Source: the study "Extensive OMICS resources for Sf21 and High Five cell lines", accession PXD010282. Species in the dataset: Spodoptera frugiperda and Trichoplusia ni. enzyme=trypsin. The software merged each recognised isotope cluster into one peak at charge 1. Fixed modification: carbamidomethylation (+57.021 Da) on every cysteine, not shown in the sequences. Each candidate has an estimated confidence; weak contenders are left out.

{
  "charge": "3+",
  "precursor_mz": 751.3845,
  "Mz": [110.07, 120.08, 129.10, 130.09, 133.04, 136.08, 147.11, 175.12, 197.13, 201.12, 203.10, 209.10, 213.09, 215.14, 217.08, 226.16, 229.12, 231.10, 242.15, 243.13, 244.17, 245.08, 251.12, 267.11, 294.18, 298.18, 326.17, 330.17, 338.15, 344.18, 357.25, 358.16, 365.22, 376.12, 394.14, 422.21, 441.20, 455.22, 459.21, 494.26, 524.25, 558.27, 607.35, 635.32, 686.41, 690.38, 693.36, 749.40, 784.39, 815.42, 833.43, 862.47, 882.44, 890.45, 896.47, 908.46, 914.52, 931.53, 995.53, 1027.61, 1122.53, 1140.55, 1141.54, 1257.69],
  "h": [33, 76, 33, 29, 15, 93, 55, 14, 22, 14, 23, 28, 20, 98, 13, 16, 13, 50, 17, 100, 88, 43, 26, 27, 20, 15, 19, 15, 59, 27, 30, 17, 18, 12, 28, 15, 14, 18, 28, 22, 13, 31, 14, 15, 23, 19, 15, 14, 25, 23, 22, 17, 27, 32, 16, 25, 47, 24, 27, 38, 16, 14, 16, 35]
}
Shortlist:
1) HAVNLGTGTGYSVLQM(+15.99)IEAFK [99%]
PTMs: oxidation on M16
Formula: C100H158N26O31S
Error: +0.4 ppm
Bond coverage: 11 of 20
Residues the ladder does not order: H1-A2, V3-N4, L5-T7, G8-G10, Y11-V13, Q15-M16
Assignments: Imm-Y at 136.08; Imm-F at 120.08; y1 at 147.11; Imm-H at 110.07; y1-H2O at 129.10; b10-H2O at 890.45; y1-NH3 at 130.09; b2 at 209.10; y8 at 995.53; y7 at 882.44; b10 at 908.46; y8-CH4SO at 931.53; y4 at 494.26; b9-H2O at 833.43; y2 at 294.18; y6-CH4SO at 690.38; y3 at 365.22; b12-NH3 at 1141.54; b7 at 693.36; b4 at 422.21; y5 at 607.35; b12-H2O at 1140.55